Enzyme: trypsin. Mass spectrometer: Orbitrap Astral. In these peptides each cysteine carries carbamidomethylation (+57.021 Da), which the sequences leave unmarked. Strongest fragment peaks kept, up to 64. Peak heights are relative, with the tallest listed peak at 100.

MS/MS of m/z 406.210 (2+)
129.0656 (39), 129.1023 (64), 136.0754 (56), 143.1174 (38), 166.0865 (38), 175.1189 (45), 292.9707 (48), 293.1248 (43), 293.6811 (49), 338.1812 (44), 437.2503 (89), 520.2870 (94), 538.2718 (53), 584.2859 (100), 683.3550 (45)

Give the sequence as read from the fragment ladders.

Converting the precursor at m/z 406.210 (2+) to neutral mass gives 810.405 Da.

Beginning at water plus a proton (19.018), read the y ions from the C-terminus:
y1 175.1189: +156.1011 = R
y2 338.1812: +163.0623 = Y
y3 437.2503: +99.0691 = V
y4 584.2859: +147.0356 = M(+15.99)
y5 683.3550: +99.0691 = V
The whole peptide (MH+) lies 128.06 above the last y ion, matching a gap consistent with Q, or A + G

Reading, N- to C-terminus: [128.06 Da]VM(+15.99)VYR (unresolved stretches are given as masses).

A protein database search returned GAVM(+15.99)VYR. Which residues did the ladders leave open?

128.06 Da is GA, whose residues add up to 128.059.
Total: 810.406 Da calculated, 810.405 Da from the precursor.

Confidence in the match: near certain, 99%
Peaks accounted for: 584.2859 = y4; 520.2870 = y4-CH4SO; 437.2503 = y3; 136.0754 = imm. Y; 683.3550 = y5; 175.1189 = y1; 338.1812 = y2; 129.0656 = b2